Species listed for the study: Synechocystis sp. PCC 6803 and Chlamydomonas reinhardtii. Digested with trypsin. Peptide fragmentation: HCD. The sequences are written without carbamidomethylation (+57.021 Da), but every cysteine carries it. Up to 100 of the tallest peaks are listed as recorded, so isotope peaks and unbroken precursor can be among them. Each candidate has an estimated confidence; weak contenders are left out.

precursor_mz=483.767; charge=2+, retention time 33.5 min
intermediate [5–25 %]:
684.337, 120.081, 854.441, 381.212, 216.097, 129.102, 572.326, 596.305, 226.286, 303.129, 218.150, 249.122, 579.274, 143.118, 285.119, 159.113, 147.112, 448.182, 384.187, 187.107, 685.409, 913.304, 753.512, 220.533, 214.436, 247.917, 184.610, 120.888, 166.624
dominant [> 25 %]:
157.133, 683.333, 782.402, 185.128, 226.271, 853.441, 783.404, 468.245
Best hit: LAVSQSYAK (99%)
Modifications: none
Formula: C43H71N11O14
Matched intensity: 78%
Cleavages seen: 8 of 8
Species: Chlamydomonas reinhardtii
Neutral mass: 965.519 Da
Residues the ladder does not order: none
Peak assignments: 129.102 y1-H2O, 147.112 y1, 157.133 a2, 159.113 internal VS-CO, 185.128 b2, 187.107 internal VS, 216.097 internal SQ, 218.150 y2, 285.119 internal SQS-H2O, 303.129 internal SQS, 381.212 y3, 468.245 y4, 579.274 y5-NH3, 596.305 y5, 683.333 y6, 684.337 y6+i, 782.402 y7, 783.404 y7+i, 853.441 y8, 854.441 y8+i